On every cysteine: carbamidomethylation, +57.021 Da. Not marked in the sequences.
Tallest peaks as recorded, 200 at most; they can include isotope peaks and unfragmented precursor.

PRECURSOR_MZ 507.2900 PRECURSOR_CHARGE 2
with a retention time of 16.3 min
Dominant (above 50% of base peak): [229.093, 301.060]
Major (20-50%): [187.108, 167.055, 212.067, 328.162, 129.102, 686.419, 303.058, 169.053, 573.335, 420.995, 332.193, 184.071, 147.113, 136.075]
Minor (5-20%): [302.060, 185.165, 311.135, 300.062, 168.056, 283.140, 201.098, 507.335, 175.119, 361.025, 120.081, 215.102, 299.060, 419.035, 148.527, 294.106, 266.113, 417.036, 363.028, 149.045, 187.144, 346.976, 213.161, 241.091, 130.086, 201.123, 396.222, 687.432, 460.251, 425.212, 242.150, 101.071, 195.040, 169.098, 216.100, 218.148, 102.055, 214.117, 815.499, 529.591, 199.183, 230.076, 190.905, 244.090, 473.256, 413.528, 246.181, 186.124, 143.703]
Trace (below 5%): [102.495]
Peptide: NNVLLQNAK (0.99)
Modifications: none
Monoisotopic mass: 1012.5665 Da
Error: -1.1 ppm
From protein: Proliferation-associated SNF2-like protein (XELAEV_18034801mg, A0A974HBG5)
Taxon: Xenopus laevis
Stretches of unproven order: none
Explained peaks:
y1 147.113
y2 218.148
y3 332.193
y4 460.251
y5 573.335
y6 686.419
b2 229.093
b3 328.162
y1-H2O 129.102
y1-NH3 130.086
y2-NH3 201.123
b2-NH3 212.067
b3-NH3 311.135
a2 201.098
imm Q 101.071

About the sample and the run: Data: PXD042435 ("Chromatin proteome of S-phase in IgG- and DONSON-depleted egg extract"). Taxon: Xenopus laevis. Experimental condition: material: egg extract replicating chromatin; fraction: band 06. The peptides come from proteins digested with trypsin. Spectra from Orbitrap Fusion Lumos.